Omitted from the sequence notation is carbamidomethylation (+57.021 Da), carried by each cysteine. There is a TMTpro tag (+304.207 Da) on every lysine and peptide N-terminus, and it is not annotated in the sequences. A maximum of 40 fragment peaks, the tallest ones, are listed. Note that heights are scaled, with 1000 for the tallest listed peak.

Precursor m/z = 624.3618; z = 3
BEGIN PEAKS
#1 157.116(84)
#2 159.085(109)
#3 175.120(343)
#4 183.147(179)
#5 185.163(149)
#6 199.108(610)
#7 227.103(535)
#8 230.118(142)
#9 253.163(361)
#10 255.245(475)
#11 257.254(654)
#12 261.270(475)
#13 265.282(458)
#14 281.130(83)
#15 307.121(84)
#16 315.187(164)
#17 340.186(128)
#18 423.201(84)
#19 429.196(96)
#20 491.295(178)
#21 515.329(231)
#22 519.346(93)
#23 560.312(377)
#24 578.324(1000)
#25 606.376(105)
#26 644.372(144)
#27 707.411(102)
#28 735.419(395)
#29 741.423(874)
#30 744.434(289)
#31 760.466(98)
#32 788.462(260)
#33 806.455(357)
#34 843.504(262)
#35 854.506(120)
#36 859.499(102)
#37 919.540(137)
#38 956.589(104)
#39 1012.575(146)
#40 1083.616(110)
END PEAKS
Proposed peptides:
1. WSPIASALPELVQR	99%
PTMs: only the fixed ones; Chemical formula: C80[13C]7H140N20[15N]2O23; Mass error: -0.1 ppm; Matched intensity: 38%; Cleavages seen: 9 of 13; From protein: Dynactin subunit 2 (Dctn2, A0A9J7F1K3); Residues: 322-335; Residues whose order the peaks leave open: P3-I4, S6-A7, L11-Q13
Fragment assignments: 175.120 (y1), 515.329 (y4), 644.372 (y5), 741.423 (y6), 854.506 (y7), 1012.575 (y9), 1083.616 (y10), 491.295 (b1), 578.324 (b2), 788.462 (b4), 859.499 (b5), 560.312 (b2-H2O), 760.466 (a4), 340.186 (internal LPE)

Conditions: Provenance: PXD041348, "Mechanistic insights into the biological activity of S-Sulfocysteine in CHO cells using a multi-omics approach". This sample is of Cricetulus griseus origin. Conditions of this sample: run type: fraction series; strain: CHO-K1 GS; material: cells; extract: tryptic peptides, high pH reversed-phase fraction; fraction: fraction 4. The digestion used trypsin. Acquisition was done on timsTOF Pro.